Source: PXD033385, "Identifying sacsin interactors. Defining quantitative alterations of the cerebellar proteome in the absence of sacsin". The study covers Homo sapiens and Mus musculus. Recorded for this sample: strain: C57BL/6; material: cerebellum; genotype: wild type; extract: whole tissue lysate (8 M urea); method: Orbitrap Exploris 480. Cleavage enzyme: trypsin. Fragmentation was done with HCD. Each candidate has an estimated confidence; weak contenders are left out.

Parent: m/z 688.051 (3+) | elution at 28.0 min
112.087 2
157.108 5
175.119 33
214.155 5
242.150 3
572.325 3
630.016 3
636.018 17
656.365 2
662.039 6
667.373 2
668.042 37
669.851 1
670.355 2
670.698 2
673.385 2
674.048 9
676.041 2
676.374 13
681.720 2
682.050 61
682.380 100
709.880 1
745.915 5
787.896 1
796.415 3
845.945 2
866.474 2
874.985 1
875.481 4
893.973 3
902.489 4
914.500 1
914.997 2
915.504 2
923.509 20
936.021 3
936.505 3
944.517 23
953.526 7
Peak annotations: y1 +R = 175.119, y5 = 572.325, y11^2 = 669.851, b2 +QI = 242.150, b12^2 = 745.915, b15^2 +PSG = 866.474, b16^2 +R = 944.517, y1-H2O = 157.108, y13-NH3^2 = 796.415, y14-NH3^2 = 845.945, y15-NH3^2 = 902.489, a2 = 214.155, prec-H2O^3 = 682.050, prec-NH3^3 = 682.380, R-NH3 immonium = 112.087, y11^2 iso1 = 670.355
ID: QILVNRYYGNIRPSGRR
Est. probability: 90%
Monoisotopic mass: 2061.1344 Da | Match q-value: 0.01 | From protein: Inositol 1,4,5-trisphosphate-gated calcium channel ITPR1 (Itpr1, P11881) | Neutral mass: 2061.131 Da